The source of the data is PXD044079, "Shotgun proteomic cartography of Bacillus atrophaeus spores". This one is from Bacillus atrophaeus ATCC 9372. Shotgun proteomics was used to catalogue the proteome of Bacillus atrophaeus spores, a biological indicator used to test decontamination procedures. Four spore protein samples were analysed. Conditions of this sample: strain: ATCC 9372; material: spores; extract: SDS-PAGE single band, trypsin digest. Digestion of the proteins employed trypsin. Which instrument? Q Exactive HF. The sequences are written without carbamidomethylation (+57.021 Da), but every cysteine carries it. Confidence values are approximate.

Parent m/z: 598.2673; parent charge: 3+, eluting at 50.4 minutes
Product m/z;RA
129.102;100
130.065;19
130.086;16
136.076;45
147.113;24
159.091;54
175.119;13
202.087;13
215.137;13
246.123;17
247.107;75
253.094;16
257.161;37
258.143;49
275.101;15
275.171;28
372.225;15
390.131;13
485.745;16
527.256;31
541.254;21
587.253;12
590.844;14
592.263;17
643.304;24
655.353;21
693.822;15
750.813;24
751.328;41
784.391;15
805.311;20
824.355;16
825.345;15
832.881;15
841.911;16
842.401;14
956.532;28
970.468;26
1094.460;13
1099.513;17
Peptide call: QYDTWEWEKHDQK - 99%
Formula: C81H109N21O26 | Calculated mass: 1791.7853 Da | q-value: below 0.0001 | Measured neutral mass: 1791.780 Da | Order not shown by the fragments: H10-D11
Peak assignments: 129.10 is y(1)-H2O | 130.09 is y(1)-NH3 | 136.08 is Imm-Y | 147.11 is y(1) | 159.09 is Imm-W | 253.09 is internal HD | 257.16 is y(2)-H2O | 258.14 is y(2)-NH3 | 275.10 is b(2)-NH3 | 275.17 is y(2) | 390.13 is b(3)-NH3 | 485.75 is y(7)++ | 527.26 is y(4) | 541.25 is y(8)-H2O++ | 592.26 is precursor-H2O+++ | 643.30 is y(9)++ | 655.35 is y(5) | 693.82 is y(10)++ | 750.81 is b(11)-H2O++ | 751.33 is y(11)++ | 784.39 is y(6) | 805.31 is b(6)-H2O | 824.36 is y(12)-NH3++ | 832.88 is y(12)++ | 970.47 is y(7) | 1099.51 is y(8)